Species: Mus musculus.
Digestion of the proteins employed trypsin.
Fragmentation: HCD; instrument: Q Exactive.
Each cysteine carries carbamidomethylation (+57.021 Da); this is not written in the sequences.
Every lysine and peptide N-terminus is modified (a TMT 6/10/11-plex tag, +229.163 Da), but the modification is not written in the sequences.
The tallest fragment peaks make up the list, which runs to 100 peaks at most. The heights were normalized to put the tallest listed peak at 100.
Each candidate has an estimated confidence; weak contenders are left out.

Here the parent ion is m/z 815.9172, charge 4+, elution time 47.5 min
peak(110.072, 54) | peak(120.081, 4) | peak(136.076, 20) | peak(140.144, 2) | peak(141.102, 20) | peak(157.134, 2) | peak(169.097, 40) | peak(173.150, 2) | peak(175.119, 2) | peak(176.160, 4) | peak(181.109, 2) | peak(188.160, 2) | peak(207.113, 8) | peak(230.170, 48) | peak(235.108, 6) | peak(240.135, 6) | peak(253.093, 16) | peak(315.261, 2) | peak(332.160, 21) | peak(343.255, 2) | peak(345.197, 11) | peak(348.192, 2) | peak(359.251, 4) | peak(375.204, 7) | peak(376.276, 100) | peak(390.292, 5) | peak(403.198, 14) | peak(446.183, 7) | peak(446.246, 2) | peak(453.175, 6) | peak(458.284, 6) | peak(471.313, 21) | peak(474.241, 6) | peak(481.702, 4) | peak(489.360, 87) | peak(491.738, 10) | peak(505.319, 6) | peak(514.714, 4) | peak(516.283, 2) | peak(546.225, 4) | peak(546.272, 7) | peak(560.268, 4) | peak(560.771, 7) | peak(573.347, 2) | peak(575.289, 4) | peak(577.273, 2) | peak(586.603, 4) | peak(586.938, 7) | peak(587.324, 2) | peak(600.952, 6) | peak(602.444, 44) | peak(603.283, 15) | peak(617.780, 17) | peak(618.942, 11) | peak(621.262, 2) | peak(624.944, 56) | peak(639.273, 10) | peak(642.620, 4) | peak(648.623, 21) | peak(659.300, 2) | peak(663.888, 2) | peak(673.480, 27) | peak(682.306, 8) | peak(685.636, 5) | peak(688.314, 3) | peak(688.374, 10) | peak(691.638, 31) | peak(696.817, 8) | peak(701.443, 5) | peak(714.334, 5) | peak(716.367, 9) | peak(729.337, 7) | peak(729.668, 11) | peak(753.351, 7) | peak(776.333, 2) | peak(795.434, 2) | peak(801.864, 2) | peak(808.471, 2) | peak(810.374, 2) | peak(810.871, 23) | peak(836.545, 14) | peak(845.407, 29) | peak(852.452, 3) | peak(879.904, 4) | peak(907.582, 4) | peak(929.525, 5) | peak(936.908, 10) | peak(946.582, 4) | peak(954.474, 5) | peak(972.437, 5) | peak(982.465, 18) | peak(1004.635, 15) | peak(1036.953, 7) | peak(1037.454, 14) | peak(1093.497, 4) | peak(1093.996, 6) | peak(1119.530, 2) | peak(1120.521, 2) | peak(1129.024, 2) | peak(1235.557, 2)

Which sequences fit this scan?
DEELEHHDTGLDHDAELAPAYALLK
Estimated confidence: 99%

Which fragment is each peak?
[(376.276, "y_1"), (489.360, "y_2"), (602.444, "y_3"), (673.480, "y_4"), (836.545, "y_5"), (907.582, "y_6"), (1004.635, "y_7"), (345.197, "b_1"), (474.241, "b_2"), (603.283, "b_3"), (716.367, "b_4"), (845.407, "b_5"), (982.465, "b_6"), (491.738, "b_6++"), (1119.530, "b_7"), (560.268, "b_7++"), (617.780, "b_8++"), (696.817, "b_10++"), (753.351, "b_11++"), (810.871, "b_12++"), (586.603, "b_13+++"), (936.908, "b_14++"), (624.944, "b_14+++"), (972.437, "b_15++"), (648.623, "b_15+++"), (1036.953, "b_16++"), (691.638, "b_16+++"), (1093.497, "b_17++"), (729.337, "b_17+++"), (1129.024, "b_18++"), (359.251, "y_1-NH3"), (659.300, "b_9-H2O++"), (801.864, "b_12-H2O++"), (446.246, "a_2"), (575.289, "a_3"), (688.374, "a_4"), (954.474, "a_6"), (141.102, "int AP-CO"), (169.097, "int AP"), (207.113, "int AY-CO"), (235.108, "int AY"), (240.135, "int APA"), (253.093, "int HD"), (332.160, "int PAY"), (348.192, "int YAL"), (403.198, "int APAY"), (453.175, "int HDAE"), (516.283, "int PAYAL"), (110.072, "immonium H"), (136.076, "immonium Y"), (230.170, "cleaved tag"), (586.938, "b_13+++ M+1"), (729.668, "b_17+++ M+1"), (1037.454, "b_16++ M+1"), (1093.996, "b_17++ M+1")]

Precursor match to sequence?
Theory gives m/z 815.9173; the error is then -0.2 ppm.

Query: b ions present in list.
b1, b2, b3, b4, b5, b6, b7, b8, b10, b11, b12, b13, b14, b15, b16, b17 and b18.